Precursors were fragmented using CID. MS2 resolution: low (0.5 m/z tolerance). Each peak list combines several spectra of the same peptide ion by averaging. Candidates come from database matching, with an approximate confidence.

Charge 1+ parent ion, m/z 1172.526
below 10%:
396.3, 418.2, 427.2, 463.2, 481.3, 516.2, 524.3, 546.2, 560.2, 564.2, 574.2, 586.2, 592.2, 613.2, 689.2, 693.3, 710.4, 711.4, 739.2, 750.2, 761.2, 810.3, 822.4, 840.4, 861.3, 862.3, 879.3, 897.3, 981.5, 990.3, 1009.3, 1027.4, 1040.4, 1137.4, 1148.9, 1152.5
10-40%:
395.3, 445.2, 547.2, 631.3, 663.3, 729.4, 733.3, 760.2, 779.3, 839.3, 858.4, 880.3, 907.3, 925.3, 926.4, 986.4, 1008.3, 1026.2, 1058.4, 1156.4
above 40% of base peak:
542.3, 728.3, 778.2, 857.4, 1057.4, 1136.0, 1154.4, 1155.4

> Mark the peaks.
1155.4 precursor-NH3, 1057.4 y8, 1154.4 precursor-H2O, 728.3 y5, 542.3 y4, 778.2 b6, 857.4 y6, 1058.4 y8 iso1, 925.3 b7, 1008.3 b8-H2O, 631.3 b5, 445.2 b4, 729.4 y5 iso1, 760.2 b6-H2O, 907.3 b7-H2O, 858.4 y6 iso1, 986.4 y7, 779.3 b6 iso1, 839.3 y6-H2O, 926.4 b7 iso1, 427.2 b4-H2O, 750.2 a6, 1009.3 b8-H2O iso1, 897.3 a7, 613.2 b5-H2O, 761.2 b6-H2O iso1, 840.4 y6-H2O iso1

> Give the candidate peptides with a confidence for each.
DAEEWFFTK 0.99

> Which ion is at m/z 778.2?
m/z 778.2, ion b6, the first 6 residues (DAEEWF), charge 1+.

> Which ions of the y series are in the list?
y4, y5, y6, y7 and y8.